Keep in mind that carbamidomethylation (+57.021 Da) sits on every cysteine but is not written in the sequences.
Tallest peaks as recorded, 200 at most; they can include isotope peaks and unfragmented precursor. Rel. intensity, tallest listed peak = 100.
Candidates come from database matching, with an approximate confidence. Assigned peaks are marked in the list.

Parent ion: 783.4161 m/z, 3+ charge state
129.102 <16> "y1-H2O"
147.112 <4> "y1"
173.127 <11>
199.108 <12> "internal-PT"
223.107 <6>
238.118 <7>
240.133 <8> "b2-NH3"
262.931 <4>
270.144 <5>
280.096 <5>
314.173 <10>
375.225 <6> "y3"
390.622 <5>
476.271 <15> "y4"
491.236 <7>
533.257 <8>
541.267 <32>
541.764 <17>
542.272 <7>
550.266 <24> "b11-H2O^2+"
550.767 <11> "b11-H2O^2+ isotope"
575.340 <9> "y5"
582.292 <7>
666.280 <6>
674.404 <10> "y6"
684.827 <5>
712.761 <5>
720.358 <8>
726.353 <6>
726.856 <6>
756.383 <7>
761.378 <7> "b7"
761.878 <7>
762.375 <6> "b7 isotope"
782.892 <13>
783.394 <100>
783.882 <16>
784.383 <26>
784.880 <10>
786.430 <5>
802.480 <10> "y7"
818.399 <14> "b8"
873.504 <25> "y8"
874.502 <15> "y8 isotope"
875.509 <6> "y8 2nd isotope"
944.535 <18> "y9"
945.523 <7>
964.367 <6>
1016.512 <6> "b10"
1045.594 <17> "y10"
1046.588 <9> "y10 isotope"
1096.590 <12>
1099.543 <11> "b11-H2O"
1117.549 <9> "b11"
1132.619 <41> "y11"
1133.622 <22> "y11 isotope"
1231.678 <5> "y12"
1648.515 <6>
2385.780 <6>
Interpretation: KQTTTSNGPTTVSTAAQVVTVEK, probability 99%
Chemical formula: C98H170N28O38
Calculated mass: 2347.2231 Da
Intensity explained: 47%
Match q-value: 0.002
Protein match: Guanyl-specific ribonuclease pgl-3 (pgl-3, G5EBV6)
Protein positions: 458-480
Cleavage: one end was not made by the enzyme
Order not fixed by the main ion series: K1-N7, P9-T10, V21-E22

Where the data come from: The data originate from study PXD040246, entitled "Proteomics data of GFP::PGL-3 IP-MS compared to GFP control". The sample derives from Caenorhabditis elegans. Recorded for this sample: material: embryos; treatment: heat stress (26 °C); extract: GFP-Trap immunoprecipitation. Enzymatic digestion was performed using trypsin. Instrument: Orbitrap Exploris 480, HCD.